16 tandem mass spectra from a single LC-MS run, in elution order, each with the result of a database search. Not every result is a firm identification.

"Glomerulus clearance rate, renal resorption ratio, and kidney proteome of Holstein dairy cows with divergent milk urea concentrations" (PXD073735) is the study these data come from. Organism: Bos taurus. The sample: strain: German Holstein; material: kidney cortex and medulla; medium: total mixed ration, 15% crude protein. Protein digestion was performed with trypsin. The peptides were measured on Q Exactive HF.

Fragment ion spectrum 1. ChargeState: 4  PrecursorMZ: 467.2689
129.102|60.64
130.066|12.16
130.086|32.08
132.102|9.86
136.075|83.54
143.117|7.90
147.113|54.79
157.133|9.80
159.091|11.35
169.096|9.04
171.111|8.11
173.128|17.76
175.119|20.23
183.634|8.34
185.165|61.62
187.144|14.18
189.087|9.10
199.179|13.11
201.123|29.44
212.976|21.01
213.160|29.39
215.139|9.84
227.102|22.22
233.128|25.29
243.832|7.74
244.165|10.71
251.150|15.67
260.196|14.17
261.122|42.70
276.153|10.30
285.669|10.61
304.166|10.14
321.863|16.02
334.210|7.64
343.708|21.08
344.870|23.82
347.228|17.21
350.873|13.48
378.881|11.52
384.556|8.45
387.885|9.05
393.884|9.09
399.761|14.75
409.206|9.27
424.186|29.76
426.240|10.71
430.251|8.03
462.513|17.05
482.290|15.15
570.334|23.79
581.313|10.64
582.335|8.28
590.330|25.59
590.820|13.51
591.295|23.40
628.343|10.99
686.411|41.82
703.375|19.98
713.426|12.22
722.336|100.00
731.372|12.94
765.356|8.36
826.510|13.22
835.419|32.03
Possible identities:
#1 RKVESIIHSEPELSLK at M+1 | 99%
Matched intensity: 32%
Cleavages seen: 10 of 15
Protein match: Acyl-coenzyme A oxidase (ACOX2, A0AAA9TCA5)
Residues whose order the peaks leave open: R1-I6
What each peak is:
m/z 129.102: y1-H2O
m/z 130.086: y1-NH3
m/z 147.113: y1
m/z 183.634: b3-H2O++
m/z 260.196: y2
m/z 321.863: b8+++
m/z 343.708: y6++
m/z 347.228: y3
m/z 350.873: b9+++
m/z 393.884: b10+++
m/z 426.240: b11+++
m/z 462.513: p-H2O++++
m/z 482.290: b8++
m/z 581.313: b10-H2O++
m/z 582.335: b5-H2O
m/z 590.330: b10++
m/z 686.411: y6
m/z 703.375: b12++
m/z 713.426: b6
m/z 826.510: b7

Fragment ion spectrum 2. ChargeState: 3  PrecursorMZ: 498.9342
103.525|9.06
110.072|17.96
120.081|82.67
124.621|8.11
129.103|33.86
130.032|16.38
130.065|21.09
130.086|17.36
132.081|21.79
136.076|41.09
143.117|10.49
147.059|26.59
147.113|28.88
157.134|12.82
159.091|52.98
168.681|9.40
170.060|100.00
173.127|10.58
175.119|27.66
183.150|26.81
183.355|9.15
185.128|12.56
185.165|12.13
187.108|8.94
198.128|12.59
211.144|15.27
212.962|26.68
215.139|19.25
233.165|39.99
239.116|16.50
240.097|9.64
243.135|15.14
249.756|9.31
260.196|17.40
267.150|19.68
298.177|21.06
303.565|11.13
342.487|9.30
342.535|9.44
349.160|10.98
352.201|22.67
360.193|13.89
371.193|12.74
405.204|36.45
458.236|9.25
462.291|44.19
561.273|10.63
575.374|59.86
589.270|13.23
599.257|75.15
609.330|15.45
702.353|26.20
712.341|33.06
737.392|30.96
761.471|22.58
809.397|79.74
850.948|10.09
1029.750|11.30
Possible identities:
#1 LEQSTC[+71.0371]SVITTLK at M+1 | 99%
Matched intensity: 19%
Cleavages seen: 7 of 12
Protein match: WD repeat and FYVE domain-containing protein 1 (WDFY1, Q2KIY3)
Residues whose order the peaks leave open: L1-E2, S4-C6, S7-V8
What each peak is:
m/z 129.103: y1-H2O
m/z 130.086: y1-NH3
m/z 147.113: y1
m/z 215.139: a2
m/z 243.135: b2
m/z 260.196: y2
m/z 371.193: b3
m/z 462.291: y4
m/z 575.374: y5
m/z 761.471: y7

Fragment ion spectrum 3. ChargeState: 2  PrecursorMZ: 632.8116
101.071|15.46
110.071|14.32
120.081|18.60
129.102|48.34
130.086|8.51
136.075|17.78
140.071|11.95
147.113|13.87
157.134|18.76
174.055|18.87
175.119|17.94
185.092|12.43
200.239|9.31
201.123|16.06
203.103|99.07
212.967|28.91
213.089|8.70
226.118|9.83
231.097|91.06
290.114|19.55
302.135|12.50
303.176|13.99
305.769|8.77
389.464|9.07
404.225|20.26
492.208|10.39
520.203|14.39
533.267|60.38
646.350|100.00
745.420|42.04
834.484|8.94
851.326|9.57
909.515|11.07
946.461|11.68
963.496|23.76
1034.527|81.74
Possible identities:
#1 TEAW[+31.9898]VLETAGR | 90%
Matched intensity: 67%
Cleavages seen: 8 of 10
Protein match: Secernin-2 (SCRN2, F1N3R0)
Residues whose order the peaks leave open: T1-E2, A9-G10
What each peak is:
m/z 175.119: y1
m/z 203.103: a2
m/z 213.089: b2-H2O
m/z 231.097: b2
m/z 290.114: internal AW[+31.9898]
m/z 302.135: b3
m/z 303.176: y3
m/z 404.225: y4
m/z 492.208: a4
m/z 520.203: b4
m/z 533.267: y5
m/z 646.350: y6
m/z 745.420: y7
m/z 946.461: y8-NH3
m/z 963.496: y8
m/z 1034.527: y9

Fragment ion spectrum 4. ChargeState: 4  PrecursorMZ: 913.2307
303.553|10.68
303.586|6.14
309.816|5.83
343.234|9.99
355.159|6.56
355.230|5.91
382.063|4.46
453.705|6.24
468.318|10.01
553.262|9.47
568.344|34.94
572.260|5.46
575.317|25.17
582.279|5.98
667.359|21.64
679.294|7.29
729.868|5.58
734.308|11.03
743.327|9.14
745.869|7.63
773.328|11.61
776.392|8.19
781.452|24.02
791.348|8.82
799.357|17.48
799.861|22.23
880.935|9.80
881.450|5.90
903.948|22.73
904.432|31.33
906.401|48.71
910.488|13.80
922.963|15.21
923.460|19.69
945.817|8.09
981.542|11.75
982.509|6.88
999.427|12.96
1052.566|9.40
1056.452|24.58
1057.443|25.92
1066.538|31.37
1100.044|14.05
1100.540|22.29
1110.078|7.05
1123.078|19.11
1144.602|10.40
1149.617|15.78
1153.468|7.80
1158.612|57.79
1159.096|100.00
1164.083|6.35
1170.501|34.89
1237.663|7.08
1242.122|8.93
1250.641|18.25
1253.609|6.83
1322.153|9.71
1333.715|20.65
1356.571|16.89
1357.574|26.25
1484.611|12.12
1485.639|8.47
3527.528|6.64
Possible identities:
#1 SLDGAAAVEPADRTPRPTSAPAIAPSPAAEGGVPGAPVK at M+1 | 90%
Matched intensity: 34%
Cleavages seen: 12 of 38
Protein match: Protein 4.1 (EPB41, Q9N179)
Residues whose order the peaks leave open: S1-R13, T14-A20, P21-A22, P25-S26, G31-V33, P34-A36, P37-K39
What each peak is:
m/z 343.234: y3
m/z 355.159: b4-H2O
m/z 553.262: internal PSPAAE
m/z 568.344: y6
m/z 575.317: y13++
m/z 667.359: y15++
m/z 781.452: y9
m/z 910.488: y10
m/z 981.542: y11
m/z 982.509: b20++
m/z 1052.566: y12
m/z 1066.538: b22++
m/z 1123.078: b23++
m/z 1149.617: y13
m/z 1158.612: b24++
m/z 1242.122: b26-NH3++
m/z 1250.641: b26++
m/z 1253.609: b13
m/z 1333.715: y15

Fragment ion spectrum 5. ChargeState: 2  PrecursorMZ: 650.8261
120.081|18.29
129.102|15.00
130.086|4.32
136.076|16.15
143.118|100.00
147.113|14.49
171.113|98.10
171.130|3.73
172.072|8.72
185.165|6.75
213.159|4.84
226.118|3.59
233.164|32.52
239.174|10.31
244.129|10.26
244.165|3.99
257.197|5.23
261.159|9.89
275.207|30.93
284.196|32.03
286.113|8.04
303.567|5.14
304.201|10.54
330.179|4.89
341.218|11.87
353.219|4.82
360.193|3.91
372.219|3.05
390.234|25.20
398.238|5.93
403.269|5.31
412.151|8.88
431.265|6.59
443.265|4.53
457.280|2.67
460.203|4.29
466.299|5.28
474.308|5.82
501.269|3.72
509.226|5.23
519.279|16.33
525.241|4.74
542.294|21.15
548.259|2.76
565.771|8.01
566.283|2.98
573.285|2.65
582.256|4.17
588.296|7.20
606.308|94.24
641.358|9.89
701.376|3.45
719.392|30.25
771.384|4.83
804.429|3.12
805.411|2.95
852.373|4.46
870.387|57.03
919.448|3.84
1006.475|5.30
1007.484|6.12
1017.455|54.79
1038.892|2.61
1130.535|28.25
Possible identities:
#1 AVLFC[+47.9847]LSEDKK | 90%
Matched intensity: 80%
Cleavages seen: 9 of 10
Protein match: Cofilin-1 (CFL1, Q5E9F7)
Residues whose order the peaks leave open: A1-V2
What each peak is:
m/z 120.081: Imm-F
m/z 129.102: y1-H2O
m/z 130.086: y1-NH3
m/z 143.118: a2
m/z 147.113: y1
m/z 171.113: b2
m/z 185.165: internal VL-CO
m/z 213.159: internal VL
m/z 233.164: internal LF-CO
m/z 244.129: internal DK
m/z 257.197: y2-H2O
m/z 261.159: internal LF
m/z 275.207: y2
m/z 284.196: b3
m/z 372.219: y3-H2O
m/z 390.234: y3
m/z 403.269: a4
m/z 412.151: internal LFC[+47.9847]
m/z 431.265: b4
m/z 460.203: internal SEDK
m/z 501.269: y4-H2O
m/z 509.226: y8++
m/z 519.279: y4
m/z 565.771: y9++
m/z 582.256: b5
m/z 588.296: y5-H2O
m/z 606.308: y5
m/z 701.376: y6-H2O
m/z 719.392: y6
m/z 852.373: y7-H2O
m/z 870.387: y7
m/z 1017.455: y8
m/z 1130.535: y9

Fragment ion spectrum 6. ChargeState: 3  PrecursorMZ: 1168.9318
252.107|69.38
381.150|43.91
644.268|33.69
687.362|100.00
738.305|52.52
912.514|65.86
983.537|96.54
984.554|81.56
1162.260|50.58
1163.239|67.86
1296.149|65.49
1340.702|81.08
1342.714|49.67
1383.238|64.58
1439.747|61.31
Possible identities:
#1 NHEEEVKGLQN[+0.9840]QIANSGLTVELDAPKPQDLSK at M+2 | 30%
#2 NHEEEVKGLQNQIANSGLTVELDAPKPQDLSK at M+3 | 25%
#3 NHEEEVKGLQNQIAN[+0.9840]SGLTVELDAPKPQDLSK at M+2 | 20%
#4 NHEEEVKGLQNQ[+0.9840]IANSGLTVELDAPKPQDLSK at M+2 | 5%
The extra dalton could be deamidation or an isotope peak.
What each peak is for the first candidate:
m/z 252.107: b2
m/z 381.150: b3
m/z 687.362: y6
m/z 738.305: b6
m/z 912.514: y8
m/z 983.537: y9
m/z 1162.260: p-H2O+++
m/z 1296.149: b24++
m/z 1340.702: y12
m/z 1383.238: y26++
m/z 1439.747: y13

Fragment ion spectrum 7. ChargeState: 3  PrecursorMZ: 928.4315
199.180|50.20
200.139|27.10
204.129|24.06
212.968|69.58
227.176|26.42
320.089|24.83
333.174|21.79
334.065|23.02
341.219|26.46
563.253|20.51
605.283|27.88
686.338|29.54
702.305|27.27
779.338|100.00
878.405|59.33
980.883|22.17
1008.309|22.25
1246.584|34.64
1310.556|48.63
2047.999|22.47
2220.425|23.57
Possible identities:
#1 IINSEEIEDTTVQGM[+15.9949]DLVSEETGEK at M+1 | 90%
Matched intensity: 53%
Cleavages seen: 7 of 24
Protein match: non-specific serine/threonine protein kinase (SLK, G3X696)
Residues whose order the peaks leave open: S4-E6, I7-Q13, G14-L17, S19-T22, G23-K25
What each peak is:
m/z 199.180: a2
m/z 227.176: b2
m/z 320.089: internal GM[+15.9949]D
m/z 333.174: y3
m/z 341.219: b3
m/z 686.338: b6
m/z 779.338: y7
m/z 878.405: y8
m/z 1310.556: y12

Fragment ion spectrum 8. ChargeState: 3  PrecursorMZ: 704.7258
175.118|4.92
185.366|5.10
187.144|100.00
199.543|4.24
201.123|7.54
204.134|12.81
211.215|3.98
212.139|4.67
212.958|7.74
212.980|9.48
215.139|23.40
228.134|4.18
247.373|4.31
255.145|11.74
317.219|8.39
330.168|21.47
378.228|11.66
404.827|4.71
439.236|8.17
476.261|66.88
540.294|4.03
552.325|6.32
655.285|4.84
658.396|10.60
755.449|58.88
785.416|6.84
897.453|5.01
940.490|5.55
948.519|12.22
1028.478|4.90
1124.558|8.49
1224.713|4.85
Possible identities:
#1 TIDLSNNKIENLPPMIIGK at M+2 | 90%
Matched intensity: 63%
Cleavages seen: 7 of 18
Residues whose order the peaks leave open: T1-I2, L4-K8, I9-L12, P14-I16, G18-K19
What each peak is:
m/z 187.144: a2
m/z 201.123: internal LS
m/z 204.134: y2
m/z 215.139: b2
m/z 228.134: internal NL
m/z 317.219: y3
m/z 330.168: b3
m/z 378.228: y7++
m/z 439.236: internal LPPM
m/z 552.325: internal PPMII
m/z 658.396: y6
m/z 755.449: y7
m/z 948.519: y17++
m/z 1224.713: y11

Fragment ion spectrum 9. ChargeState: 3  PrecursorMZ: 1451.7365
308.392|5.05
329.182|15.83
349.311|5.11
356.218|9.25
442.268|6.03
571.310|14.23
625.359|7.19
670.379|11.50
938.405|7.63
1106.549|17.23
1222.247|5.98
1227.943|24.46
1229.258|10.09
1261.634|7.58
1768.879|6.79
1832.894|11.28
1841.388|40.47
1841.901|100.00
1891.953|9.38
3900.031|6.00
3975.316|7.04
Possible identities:
#1 SQLLEVPPQTQLEYTVTNLAGGPKPHSPFDSQYHETTLK at M+2 | 45%
#2 SQLLEVPPQTQLEYTVTN[+0.9840]LAGGPKPHSPFDSQYHETTLK at M+1 | 10%
The extra dalton could be deamidation or an isotope peak.
What each peak is for the first candidate:
m/z 329.182: b3
m/z 356.218: internal LLE
m/z 442.268: b4
m/z 571.310: b5
m/z 670.379: b6
m/z 1106.549: y9
m/z 1832.894: y33-NH3++

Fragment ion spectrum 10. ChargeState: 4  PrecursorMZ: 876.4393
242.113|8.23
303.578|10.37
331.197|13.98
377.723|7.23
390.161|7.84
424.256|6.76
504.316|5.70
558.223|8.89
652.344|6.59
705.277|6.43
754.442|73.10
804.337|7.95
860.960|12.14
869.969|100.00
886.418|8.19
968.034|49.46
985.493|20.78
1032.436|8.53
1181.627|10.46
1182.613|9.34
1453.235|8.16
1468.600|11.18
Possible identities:
#1 EEGPYEVEVTYDGVPVPGSPFSLEAVPPTKPSK at M+1 | 90%
Matched intensity: 80%
Cleavages seen: 8 of 32
Protein match: Filamin A (FLNA, F1N169)
Residues whose order the peaks leave open: E1-E6, E8-V9, T10-G13, P15-V16, P17-V26, P27-K30, P31-K33
What each peak is:
m/z 242.113: internal PGS
m/z 331.197: y3
m/z 377.723: y7++
m/z 390.161: internal PYE
m/z 424.256: internal PPTK
m/z 558.223: b5-H2O
m/z 705.277: b6
m/z 754.442: y7
m/z 804.337: b7
m/z 860.960: y17-H2O++
m/z 869.969: y17++
m/z 968.034: y19++
m/z 1032.436: b9
m/z 1468.600: b13

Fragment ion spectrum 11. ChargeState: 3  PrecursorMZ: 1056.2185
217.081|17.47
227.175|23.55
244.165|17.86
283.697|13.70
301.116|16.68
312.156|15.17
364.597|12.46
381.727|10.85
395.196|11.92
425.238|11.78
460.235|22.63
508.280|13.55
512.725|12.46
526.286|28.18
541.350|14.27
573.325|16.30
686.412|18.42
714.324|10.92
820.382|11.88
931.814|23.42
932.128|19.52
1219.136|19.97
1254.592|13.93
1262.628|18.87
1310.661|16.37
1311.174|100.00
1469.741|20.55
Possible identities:
#1 LLDTTPSPVVFC[+71.0371]HN[+0.9840]DIQEGNILLLSEPK at M+2 | 35%
#2 LLDTTPSPVVFC[+71.0371]HNDIQEGN[+0.9840]ILLLSEPK at M+2 | 35%
#3 LLDTTPSPVVFC[+71.0371]HNDIQ[+0.9840]EGNILLLSEPK at M+2 | 10%
#4 LLDTTPSPVVFC[+71.0371]HNDIQEGNILLLSEPK at M+3 | 5%
The extra dalton could be deamidation or an isotope peak.
Protein match: Ethanolamine kinase (CHKB, A0A3Q1MPV1)
What each peak is for the first candidate:
m/z 217.081: internal DT
m/z 227.175: b2
m/z 244.165: y2
m/z 301.116: internal EGN
m/z 425.238: b4-H2O
m/z 460.235: y4
m/z 526.286: b5-H2O
m/z 573.325: y5
m/z 686.412: y6
m/z 1219.136: y21++
m/z 1262.628: y22++
m/z 1311.174: y23++
m/z 1469.741: y26++

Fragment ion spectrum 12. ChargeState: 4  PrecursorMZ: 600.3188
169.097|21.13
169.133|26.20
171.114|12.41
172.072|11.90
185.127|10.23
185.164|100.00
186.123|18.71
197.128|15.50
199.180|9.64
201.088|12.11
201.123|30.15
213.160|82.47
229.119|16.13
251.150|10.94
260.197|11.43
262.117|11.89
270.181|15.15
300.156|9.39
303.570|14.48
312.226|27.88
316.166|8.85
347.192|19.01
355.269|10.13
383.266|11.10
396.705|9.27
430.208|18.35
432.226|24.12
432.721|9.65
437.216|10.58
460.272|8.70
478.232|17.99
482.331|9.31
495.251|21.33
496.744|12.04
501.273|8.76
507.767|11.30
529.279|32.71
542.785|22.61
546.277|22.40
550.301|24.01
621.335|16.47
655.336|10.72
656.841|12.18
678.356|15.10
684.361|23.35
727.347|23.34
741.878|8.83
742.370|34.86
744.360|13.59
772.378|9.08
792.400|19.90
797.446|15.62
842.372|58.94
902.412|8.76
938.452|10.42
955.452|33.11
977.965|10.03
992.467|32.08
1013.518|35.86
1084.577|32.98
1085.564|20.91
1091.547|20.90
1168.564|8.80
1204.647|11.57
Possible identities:
#1 VLVIGLGNSGC[+71.0371]DIASELSHIAEK at M+2 | 98%
Matched intensity: 35%
Cleavages seen: 11 of 22
Protein match: Flavin-containing monooxygenase 3 (FMO3, Q8HYJ9)
Residues whose order the peaks leave open: V1-L2, I4-G5, L6-S9, G10-C11, D12-I13, S15-E16, S18-H19, A21-K23
What each peak is:
m/z 185.164: a2
m/z 213.160: b2
m/z 270.181: internal VIG
m/z 300.156: internal DIA
m/z 312.226: b3
m/z 347.192: y3
m/z 383.266: internal LVIG
m/z 460.272: y4
m/z 482.331: b5
m/z 542.785: y10++
m/z 656.841: y12++
m/z 684.361: y6
m/z 772.378: y14++
m/z 797.446: y7
m/z 977.965: y19-NH3++
m/z 1013.518: y9
m/z 1084.577: b11

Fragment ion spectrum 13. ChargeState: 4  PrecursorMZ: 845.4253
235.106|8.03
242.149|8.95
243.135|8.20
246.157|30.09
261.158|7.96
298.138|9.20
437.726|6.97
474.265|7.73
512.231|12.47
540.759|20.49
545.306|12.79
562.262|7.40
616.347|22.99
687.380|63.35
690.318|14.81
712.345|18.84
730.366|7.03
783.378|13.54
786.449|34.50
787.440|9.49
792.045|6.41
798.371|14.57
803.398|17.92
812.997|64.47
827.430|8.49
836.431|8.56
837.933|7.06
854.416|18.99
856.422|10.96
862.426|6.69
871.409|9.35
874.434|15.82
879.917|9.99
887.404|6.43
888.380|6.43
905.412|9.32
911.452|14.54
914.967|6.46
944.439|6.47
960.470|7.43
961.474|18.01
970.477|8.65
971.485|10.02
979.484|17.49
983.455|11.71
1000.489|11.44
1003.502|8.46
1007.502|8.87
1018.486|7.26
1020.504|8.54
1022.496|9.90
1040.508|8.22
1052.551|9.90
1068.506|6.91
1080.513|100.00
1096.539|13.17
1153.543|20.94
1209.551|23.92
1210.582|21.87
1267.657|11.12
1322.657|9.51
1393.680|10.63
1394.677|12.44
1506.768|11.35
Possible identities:
#1 QAAYQAGLASPENSEQLIIALEPEAASIYC[+71.0371]R at M+1 | 98%
Matched intensity: 40%
Cleavages seen: 15 of 30
Protein match: Heat shock 70 kDa protein 12A (HSPA12A, A0AAA9RXG1)
Residues whose order the peaks leave open: Q1-Q5, A6-G7, P11-I18, S27-I28, Y29-R31
What each peak is:
m/z 242.149: internal AGL
m/z 298.138: internal PEA
m/z 512.231: y3
m/z 540.759: y9++
m/z 562.262: b5
m/z 690.318: b7
m/z 712.345: y5
m/z 783.378: y6
m/z 803.398: b8
m/z 854.416: y7
m/z 856.422: b9-H2O
m/z 874.434: b9
m/z 944.439: b10-NH3
m/z 961.474: b10
m/z 983.455: y8
m/z 1040.508: b11-H2O
m/z 1080.513: y9
m/z 1209.551: y10
m/z 1322.657: y11
m/z 1393.680: y12
m/z 1394.677: y12 iso1
m/z 1506.768: y13

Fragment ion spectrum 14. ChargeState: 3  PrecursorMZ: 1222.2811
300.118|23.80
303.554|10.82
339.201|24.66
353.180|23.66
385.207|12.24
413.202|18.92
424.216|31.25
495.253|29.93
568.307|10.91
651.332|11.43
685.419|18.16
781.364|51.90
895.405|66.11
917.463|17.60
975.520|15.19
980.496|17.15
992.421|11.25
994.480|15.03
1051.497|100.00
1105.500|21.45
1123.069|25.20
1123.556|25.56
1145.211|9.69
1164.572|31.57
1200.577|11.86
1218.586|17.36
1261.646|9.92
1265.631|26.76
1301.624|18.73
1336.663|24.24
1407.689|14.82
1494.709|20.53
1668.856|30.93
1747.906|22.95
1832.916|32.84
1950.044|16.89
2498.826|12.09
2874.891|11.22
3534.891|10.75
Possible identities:
#1 TEAVFGEEELITVPSDIPLQSAATLGVNPC[+71.0371]TAYR at M+2 | 85%
Matched intensity: 64%
Cleavages seen: 14 of 33
Protein match: Enoyl-[acyl-carrier-protein] reductase, mitochondrial (MECR, Q7YS70)
Residues whose order the peaks leave open: T1-E9, T12-V13, P14-I17, P18-Q20, P29-R34
What each peak is:
m/z 300.118: internal PSD
m/z 339.201: internal PLQ
m/z 385.207: internal TVPS
m/z 413.202: internal PSDI
m/z 568.307: internal PLQSAA
m/z 781.364: y6
m/z 895.405: y7
m/z 992.421: b9
m/z 994.480: y8
m/z 1051.497: y9
m/z 1105.500: b10
m/z 1123.069: y21++
m/z 1164.572: y10
m/z 1200.577: b11-H2O
m/z 1218.586: b11
m/z 1265.631: y11
m/z 1301.624: b12-H2O
m/z 1336.663: y12
m/z 1407.689: y13
m/z 1494.709: y14
m/z 1832.916: y17

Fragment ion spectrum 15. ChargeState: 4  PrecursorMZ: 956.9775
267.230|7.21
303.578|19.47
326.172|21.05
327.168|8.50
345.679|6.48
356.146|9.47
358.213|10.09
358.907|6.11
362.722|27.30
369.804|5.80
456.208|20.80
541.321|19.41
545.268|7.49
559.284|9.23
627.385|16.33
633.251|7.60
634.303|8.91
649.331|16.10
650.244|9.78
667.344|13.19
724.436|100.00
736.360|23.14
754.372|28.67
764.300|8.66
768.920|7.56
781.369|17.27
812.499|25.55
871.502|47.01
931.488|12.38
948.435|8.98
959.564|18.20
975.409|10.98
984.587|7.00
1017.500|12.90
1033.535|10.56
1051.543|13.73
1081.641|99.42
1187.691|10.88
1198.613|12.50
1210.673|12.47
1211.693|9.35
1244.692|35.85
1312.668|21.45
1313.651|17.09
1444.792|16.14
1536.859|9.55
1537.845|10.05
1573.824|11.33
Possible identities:
#1 DHTVTLSPSLFNPEEFM[+15.9949]PLDPTQEPIFPPELLR at M+2 | 60%
#2 DHTVTLSPSLFN[+0.9840]PEEFM[+15.9949]PLDPTQEPIFPPELLR at M+1 | 25%
The extra dalton could be deamidation or an isotope peak.
Protein match: Xanthine dehydrogenase/oxidase (XDH, P80457)
What each peak is for the first candidate:
m/z 326.172: internal PLD
m/z 327.168: internal PTQ
m/z 356.146: internal PEE
m/z 358.213: internal PIF
m/z 362.722: y6++
m/z 456.208: internal PTQE
m/z 541.321: y9++
m/z 559.284: internal PSLFN
m/z 627.385: y5
m/z 649.331: b6-H2O
m/z 667.344: b6
m/z 724.436: y6
m/z 736.360: b7-H2O
m/z 754.372: b7
m/z 768.920: y13++
m/z 871.502: y7
m/z 984.587: y8
m/z 1033.535: b10-H2O
m/z 1051.543: b10
m/z 1081.641: y9
m/z 1198.613: b11
m/z 1210.673: y10
m/z 1312.668: b12
m/z 1536.859: y13

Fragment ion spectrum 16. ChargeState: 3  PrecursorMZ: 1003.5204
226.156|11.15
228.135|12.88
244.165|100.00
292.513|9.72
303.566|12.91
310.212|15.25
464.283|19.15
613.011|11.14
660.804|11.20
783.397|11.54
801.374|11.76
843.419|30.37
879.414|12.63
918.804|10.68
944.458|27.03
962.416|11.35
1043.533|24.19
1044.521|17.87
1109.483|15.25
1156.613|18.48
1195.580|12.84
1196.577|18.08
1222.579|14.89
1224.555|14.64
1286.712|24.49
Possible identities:
#1 MSVSMTMNGAVIPVLATFIVTGEEQGVPK at M+2 | 90%
Matched intensity: 56%
Cleavages seen: 7 of 28
Protein match: Methylmalonyl-CoA mutase, mitochondrial (MMUT, Q9GK13)
Residues whose order the peaks leave open: M1-V11, P13-F18, G22-V27, P28-K29
What each peak is:
m/z 226.156: y2-H2O
m/z 228.135: internal GAV
m/z 244.165: y2
m/z 310.212: internal VIP
m/z 843.419: y8
m/z 944.458: y9
m/z 1043.533: y10
m/z 1109.483: b11
m/z 1156.613: y11
m/z 1222.579: b12